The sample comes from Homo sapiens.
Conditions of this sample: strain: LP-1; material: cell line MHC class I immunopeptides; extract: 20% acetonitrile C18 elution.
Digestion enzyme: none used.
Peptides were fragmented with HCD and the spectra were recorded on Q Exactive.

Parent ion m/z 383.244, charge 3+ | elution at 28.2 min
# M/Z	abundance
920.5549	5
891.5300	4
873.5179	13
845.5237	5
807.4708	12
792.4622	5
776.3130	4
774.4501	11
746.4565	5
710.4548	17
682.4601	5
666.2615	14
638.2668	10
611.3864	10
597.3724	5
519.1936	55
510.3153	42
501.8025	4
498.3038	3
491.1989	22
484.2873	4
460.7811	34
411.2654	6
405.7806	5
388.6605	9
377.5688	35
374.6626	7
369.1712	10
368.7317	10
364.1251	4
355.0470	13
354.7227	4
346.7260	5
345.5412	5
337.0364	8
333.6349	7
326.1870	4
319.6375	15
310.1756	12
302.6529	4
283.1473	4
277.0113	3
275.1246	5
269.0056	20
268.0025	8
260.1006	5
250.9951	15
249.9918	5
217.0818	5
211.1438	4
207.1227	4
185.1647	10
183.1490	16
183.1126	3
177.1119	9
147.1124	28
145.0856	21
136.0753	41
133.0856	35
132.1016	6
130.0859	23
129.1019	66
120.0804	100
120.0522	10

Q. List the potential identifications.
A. KVIDRILYK
Certainty: 0.99
Not ruled out: -

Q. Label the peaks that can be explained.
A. 147.1124 -> y1, 310.1756 -> y2, 346.7260 -> y5^2, 807.4708 -> y6, 920.5549 -> y7, 460.7811 -> y7^2, 510.3153 -> y8^2, 129.1019 -> y1-H2O, 130.0859 -> y1-NH3, 501.8025 -> y8-NH3^2, 211.1438 -> b2-NH3, 354.7227 -> b6-NH3^2, 411.2654 -> b7-NH3^2, 377.5688 -> precursor-NH3^3, 484.2873 -> int(VIDR), 498.3038 -> int(IDRI), 136.0753 -> Y immonium

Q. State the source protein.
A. Splicing factor 3B subunit 1 (SF3B1, O75533), residues 554 to 562.

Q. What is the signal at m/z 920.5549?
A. m/z 920.5549 is assigned as y7, that is, the last 7 residues (IDRILYK), charge 1+.

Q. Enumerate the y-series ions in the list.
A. y1, y2, y5, y6, y7 and y8.